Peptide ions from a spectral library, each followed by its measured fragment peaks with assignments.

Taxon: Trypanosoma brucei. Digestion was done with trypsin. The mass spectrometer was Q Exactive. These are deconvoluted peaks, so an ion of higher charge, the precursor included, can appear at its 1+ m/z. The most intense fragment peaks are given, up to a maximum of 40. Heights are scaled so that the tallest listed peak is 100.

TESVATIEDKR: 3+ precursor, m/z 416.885
101.072: 14%; 102.056: 18% "immonium E"; 110.072: 19%
129.103: 38%; 130.087: 12%; 136.076: 18%
140.071: 18%; 143.118: 28%; 147.113: 21%
157.134: 40%; 159.092: 14%; 159.113: 61%
168.066: 12%; 170.060: 15%; 171.113: 12%
173.129: 45%; 175.119: 47% "y1"; 185.129: 27%
187.108: 30%; 199.181: 17%; 203.103: 52% "a2"
231.098: 18% "b2"; 258.146: 19% "internal-SVA"; 276.156: 17%
303.214: 50% "y2"; 387.187: 11% "internal-ESVA"; 400.231: 23% "y3-H2O"
518.285: 26%; 531.289: 12%; 547.286: 31% "y4"
575.316: 32%; 632.326: 27%; 646.354: 22%
647.327: 52%; 660.354: 14%; 660.361: 37%
718.362: 100%; 761.418: 38% "y6"; 832.455: 54% "y7"
945.419: 26%
Estimated confidence: confident